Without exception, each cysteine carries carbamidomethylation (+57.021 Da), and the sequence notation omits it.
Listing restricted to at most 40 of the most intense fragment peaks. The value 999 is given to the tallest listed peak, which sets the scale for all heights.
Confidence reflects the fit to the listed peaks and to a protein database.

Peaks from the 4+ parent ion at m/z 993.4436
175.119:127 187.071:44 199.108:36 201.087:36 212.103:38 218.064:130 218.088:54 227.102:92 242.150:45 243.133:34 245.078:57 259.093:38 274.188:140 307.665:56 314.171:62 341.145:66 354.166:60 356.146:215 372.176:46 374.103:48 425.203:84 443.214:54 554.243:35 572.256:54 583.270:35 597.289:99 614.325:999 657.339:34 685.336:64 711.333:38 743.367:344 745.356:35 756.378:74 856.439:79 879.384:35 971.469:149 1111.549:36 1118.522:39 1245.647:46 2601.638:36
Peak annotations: 175.12 [y1], 274.19 [y2], 614.33 [y5], 307.67 [y5²⁺], 743.37 [y6], 856.44 [y7], 971.47 [y8], 1118.52 [y9], 259.09 [b2], 372.18 [b3], 443.21 [b4], 572.26 [b5], 685.34 [b6], 756.38 [b7], 1111.55 [b10], 597.29 [y5-NH3], 354.17 [b3-H2O], 425.20 [b4-H2O], 554.24 [b5-H2O], 187.07 [GE internal], 199.11 [PE-CO internal], 201.09 [AE internal], 212.10 [NP internal], 227.10 [PE internal], 242.15 [IQ internal], 243.13 [EL internal], 245.08 [ED internal], 314.17 [ELA internal], 341.15 [NPE internal], 356.15 [PEE internal]
Plausible peptides:
#1 EELAELAQQVNPEEIQLGEDEDEDEM[Oxidation]DLEPNEVR - strong
Formula: C163H256N42O71S
Mass error: +0.5 ppm
Backbone bonds with an ion: 14 of 33
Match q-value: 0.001
Organism: Homo sapiens
Observed mass: 3969.745 Da

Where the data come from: Origin (species): Homo sapiens. The study tests a T2A self-cleaving peptide and a non-cleavable mutant as matched controls for TurboID proximity labeling, so that the protein of interest is present in both experimental and control setups. It is applied to find interactors of the glucocorticoid receptor and the SARS-CoV-2 nucleocapsid and NSP7 proteins in doxycycline-inducible human cells. Sample details: material: cells; extract: streptavidin pull-down of biotinylated proteins. Digestion protease: trypsin. Mass spectrometer: Q Exactive HF. The peak lists were processed by MaxQuant, which moves fragments of known charge to their 1+ m/z.